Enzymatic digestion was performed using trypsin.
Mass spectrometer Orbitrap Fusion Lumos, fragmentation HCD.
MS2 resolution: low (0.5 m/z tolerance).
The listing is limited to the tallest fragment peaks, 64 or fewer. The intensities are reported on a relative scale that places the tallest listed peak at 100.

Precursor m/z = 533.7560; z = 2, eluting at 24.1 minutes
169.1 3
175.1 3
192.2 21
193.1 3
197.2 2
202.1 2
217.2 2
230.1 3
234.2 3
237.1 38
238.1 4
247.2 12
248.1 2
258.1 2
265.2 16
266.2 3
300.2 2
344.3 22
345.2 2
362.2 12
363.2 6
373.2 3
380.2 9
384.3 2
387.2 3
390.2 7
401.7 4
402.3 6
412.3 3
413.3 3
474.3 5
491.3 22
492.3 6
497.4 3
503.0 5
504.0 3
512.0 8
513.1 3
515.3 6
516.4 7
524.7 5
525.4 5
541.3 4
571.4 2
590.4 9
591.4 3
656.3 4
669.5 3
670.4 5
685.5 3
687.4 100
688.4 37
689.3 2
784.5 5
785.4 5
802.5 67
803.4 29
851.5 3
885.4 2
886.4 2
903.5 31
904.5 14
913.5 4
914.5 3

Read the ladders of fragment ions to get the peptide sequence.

Precursor: m/z 533.7560; charge: 2+; neutral mass: 1065.497 Da.

Stepping through the y ions from the C-terminus, beginning from water plus a proton (19.018):
y ion 390.2: +371.2 = a gap that this step does not resolve
y ion 491.3: +101.1 = T
y ion 590.4: +99.1 = V
y ion 687.4: +97.0 = P
y ion 802.5: +115.1 = D
y ion 903.5: +101.0 = T
What remains between the final y ion and the whole peptide (MH+)? 163.0 = Y

b series, N-terminal end first, starting from the mass of a proton (1.007):
b2 265.2: +264.2 = a gap consistent with T + Y
b3 380.2: +115.0 = D

Putting the steps together: YTDPVT<371.2>. This is not a full sequence.

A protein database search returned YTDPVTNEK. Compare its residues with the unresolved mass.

The gap of 371.2 is NEK, calculated 371.180.
The whole peptide comes to 1065.498 Da, against 1065.497 measured.

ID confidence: 99%
Identified fragments:
y3 390.2
y4 491.3
y5 590.4
y6 687.4
y6 2+ 344.3
y7 802.5
y8 903.5
b2 265.2
b3 380.2
y4-NH3 474.3
y6-H2O 669.5
y6-NH3 670.4
y7-H2O 784.5
y8-H2O 885.4
b2-H2O 247.2
b3-H2O 362.2
a2 237.1
y4 iso1 492.3
y5 iso1 591.4
y6 iso1 688.4
y7 iso1 803.4
y8 iso1 904.5